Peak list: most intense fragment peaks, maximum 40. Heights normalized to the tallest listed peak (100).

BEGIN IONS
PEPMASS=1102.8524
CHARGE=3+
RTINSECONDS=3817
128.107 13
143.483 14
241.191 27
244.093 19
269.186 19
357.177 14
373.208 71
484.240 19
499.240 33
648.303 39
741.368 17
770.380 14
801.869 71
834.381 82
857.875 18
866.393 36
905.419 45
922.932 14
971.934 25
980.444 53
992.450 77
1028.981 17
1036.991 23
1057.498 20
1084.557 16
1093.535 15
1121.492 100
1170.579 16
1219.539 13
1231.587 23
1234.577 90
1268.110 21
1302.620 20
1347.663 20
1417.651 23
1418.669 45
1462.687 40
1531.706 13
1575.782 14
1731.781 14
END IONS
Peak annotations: [(373.208, "y3 +PEK"), (648.303, "y5 +M[+15.9949]Q"), (834.381, "y6 +W"), (905.419, "y7 +A"), (992.450, "y8 +S"), (1121.492, "y9 +E"), (1234.577, "y10 +I"), (1347.663, "y11 +I"), (1462.687, "y12 +D"), (1575.782, "y13 +L"), (1231.587, "b10"), (1302.620, "b11 +A"), (1417.651, "b12 +D"), (1531.706, "b13 +N"), (801.869, "b14++ +A"), (1731.781, "b15 +E"), (866.393, "b15++"), (922.932, "b16++ +L"), (980.444, "b17++ +D"), (1036.991, "b18++ +I"), (1093.535, "b19++ +I"), (484.240, "y4-NH3"), (770.380, "y6-CH4SO"), (1057.498, "y9-CH4SO"), (1170.579, "y10-CH4SO"), (857.875, "b15-NH3++"), (971.934, "b17-NH3++"), (244.093, "EN internal"), (357.177, "LEN internal")]
What it could be:
* IIDDLENK[+58.0055]TMADNAELDIIESAWM[+15.9949]QPEK [likely, 65%]

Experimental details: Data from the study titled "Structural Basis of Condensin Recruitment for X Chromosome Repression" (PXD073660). Sample source (organism): Caenorhabditis elegans. Sample conditions: treatment: BS3 cross-linking; dose: 0.5 mM BS3; extract: in-gel trypsin digest of cross-linked bands. Proteolytic enzyme: trypsin. Instrument for these spectra: Orbitrap Ascend.